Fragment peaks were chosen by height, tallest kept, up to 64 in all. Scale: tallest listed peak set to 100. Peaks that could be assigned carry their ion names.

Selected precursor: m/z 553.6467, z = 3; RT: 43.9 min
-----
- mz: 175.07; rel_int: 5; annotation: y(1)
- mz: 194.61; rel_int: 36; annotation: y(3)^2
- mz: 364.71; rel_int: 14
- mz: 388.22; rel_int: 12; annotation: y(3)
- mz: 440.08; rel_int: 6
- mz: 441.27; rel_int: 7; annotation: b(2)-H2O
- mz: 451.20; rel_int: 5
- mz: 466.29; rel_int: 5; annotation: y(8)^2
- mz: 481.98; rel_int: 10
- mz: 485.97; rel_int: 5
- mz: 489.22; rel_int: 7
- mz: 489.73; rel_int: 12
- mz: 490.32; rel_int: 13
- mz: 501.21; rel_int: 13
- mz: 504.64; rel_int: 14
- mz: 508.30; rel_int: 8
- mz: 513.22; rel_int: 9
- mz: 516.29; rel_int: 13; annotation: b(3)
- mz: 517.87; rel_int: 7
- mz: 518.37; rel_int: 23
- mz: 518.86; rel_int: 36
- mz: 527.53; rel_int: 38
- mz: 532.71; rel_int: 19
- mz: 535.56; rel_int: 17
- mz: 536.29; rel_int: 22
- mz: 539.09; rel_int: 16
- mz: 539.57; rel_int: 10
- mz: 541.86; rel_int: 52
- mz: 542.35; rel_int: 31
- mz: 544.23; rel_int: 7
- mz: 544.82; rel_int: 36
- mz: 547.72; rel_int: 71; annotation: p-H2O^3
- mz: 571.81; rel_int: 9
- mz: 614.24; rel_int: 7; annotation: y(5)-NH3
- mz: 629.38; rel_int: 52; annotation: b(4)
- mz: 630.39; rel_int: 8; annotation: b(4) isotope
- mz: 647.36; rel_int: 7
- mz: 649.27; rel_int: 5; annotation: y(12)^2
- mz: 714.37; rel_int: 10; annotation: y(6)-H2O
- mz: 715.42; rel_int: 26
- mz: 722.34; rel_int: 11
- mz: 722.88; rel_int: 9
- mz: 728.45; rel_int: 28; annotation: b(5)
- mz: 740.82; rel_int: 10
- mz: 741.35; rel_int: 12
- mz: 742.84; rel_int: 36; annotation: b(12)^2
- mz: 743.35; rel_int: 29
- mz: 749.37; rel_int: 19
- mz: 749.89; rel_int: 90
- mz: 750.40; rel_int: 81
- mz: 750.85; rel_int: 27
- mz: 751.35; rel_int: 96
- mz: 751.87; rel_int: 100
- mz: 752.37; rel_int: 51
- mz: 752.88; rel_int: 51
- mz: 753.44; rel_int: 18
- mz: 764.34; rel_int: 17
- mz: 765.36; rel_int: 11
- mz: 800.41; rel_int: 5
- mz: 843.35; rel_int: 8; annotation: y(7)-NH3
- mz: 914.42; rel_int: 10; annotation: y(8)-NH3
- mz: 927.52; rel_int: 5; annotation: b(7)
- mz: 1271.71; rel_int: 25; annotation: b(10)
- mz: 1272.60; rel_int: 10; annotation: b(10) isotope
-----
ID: [TMTpro]-GPGLVAQTQDGRR
How sure: 99%
Chemical formula: C63[13C]7H120N22[15N]2O22
Precursor mass error: -0.1 ppm
Backbone bonds with an ion: 7 of 12
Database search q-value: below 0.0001
Measured neutral mass: 1657.918 Da

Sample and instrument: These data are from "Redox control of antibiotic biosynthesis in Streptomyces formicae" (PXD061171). Taxonomy: Streptomyces formicae. Enzyme: trypsin. For these measurements the instrument was Orbitrap Eclipse and fragmentation was done by CID. Fragments were measured at unit resolution, so match them within 0.5 m/z.